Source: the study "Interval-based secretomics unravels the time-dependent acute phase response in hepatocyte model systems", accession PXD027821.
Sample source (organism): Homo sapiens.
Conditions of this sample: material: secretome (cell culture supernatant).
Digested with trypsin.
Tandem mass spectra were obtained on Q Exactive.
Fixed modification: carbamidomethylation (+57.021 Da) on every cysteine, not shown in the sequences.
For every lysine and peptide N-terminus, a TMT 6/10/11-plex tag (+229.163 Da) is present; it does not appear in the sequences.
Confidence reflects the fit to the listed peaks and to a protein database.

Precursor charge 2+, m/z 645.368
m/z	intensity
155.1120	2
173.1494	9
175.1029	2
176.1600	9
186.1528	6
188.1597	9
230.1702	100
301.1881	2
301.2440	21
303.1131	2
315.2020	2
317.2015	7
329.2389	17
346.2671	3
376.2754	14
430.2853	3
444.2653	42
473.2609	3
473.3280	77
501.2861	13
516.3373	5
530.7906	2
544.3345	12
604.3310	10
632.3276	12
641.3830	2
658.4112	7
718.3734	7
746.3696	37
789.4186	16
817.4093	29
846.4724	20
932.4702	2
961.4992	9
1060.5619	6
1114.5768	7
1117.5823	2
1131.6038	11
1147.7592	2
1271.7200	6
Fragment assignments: 376.28 (y1+); 473.33 (y2+); 658.41 (y4+); 846.47 (y6+); 961.50 (y7+); 329.24 (b1+); 444.27 (b2+); 501.29 (b3+); 632.33 (b4+); 746.37 (b5+); 817.41 (b6+); 641.38 (y4-NH3+); 301.24 (a1+); 604.33 (a4+); 718.37 (a5+); 303.11 (internal-GMN); 230.17 (cleaved tag)
Likeliest peptide: VDGMNAPK (99%)
Mods: only the fixed ones; Formula: C50[13C]8H98N12[15N]2O16S; Calculated monoisotopic mass: 1288.7215 Da; Matched intensity: 77%; Cleavages seen: 7 of 7; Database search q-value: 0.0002; Source protein: Eukaryotic translation initiation factor 4B (EIF4B, P23588); Taxon: Homo sapiens